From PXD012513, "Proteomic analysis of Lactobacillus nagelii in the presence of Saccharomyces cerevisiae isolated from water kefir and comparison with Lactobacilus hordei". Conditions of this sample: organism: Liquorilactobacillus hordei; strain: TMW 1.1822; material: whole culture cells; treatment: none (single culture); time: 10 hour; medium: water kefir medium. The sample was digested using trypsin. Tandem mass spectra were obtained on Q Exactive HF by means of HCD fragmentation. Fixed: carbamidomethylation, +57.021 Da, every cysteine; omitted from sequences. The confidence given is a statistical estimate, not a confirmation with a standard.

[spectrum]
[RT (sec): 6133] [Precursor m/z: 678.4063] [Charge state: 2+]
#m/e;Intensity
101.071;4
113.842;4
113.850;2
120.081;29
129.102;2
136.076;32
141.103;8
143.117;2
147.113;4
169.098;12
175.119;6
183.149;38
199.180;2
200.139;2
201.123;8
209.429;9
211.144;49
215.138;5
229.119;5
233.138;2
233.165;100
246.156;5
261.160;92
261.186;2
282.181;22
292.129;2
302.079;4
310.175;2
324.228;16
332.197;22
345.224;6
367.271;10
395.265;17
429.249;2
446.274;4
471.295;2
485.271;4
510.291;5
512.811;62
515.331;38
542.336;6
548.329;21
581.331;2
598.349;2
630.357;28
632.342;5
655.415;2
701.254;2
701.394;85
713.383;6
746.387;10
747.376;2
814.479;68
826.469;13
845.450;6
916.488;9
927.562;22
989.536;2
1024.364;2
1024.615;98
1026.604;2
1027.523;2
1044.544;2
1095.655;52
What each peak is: y1 +R 175.12, y2 +A 246.16, y3 +V 345.22, y5 +GI 515.33, y6 +D 630.36, y7 +A 701.39, y8 +I 814.48, y9 +L 927.56, y10 +P 1024.62, y10++ 512.81, y11 +A 1095.66, y11++ 548.33, b2 +FI 261.16, b3 +A 332.20, b4 +P 429.25, b5 +L 542.34, b6 +I 655.42, a2 233.17, int. AP-CO 141.10, int. AP 169.10, int. PL-CO 183.15, int. PL 211.14, int. IAP 282.18, int. PLI 324.23, int. IAPL 395.27, int. PLIAD 510.29, immonium F 120.08
Candidate: FIAPLIADGIVAR (99%)
Mods: none; Elemental formula: C64H106N16O16; Monoisotopic mass: 1354.7973 Da; Precursor error: +0.6 ppm; Cleavages seen: 10 of 12; From protein: Mannitol-1-phosphate 5-dehydrogenase (mtlD, A0A3S6QWV4); Position in protein: 96-108; Observed mass: 1354.798 Da
Probably co-isolated: DLIKENLYQAVNGEWLK (3+), giving y1 147.11, b2 229.12, y3 446.27, y5 632.34, b6 713.38, y6 746.39, b7 826.47, y7 845.45, y8 916.49, b8 989.54, y9 1044.54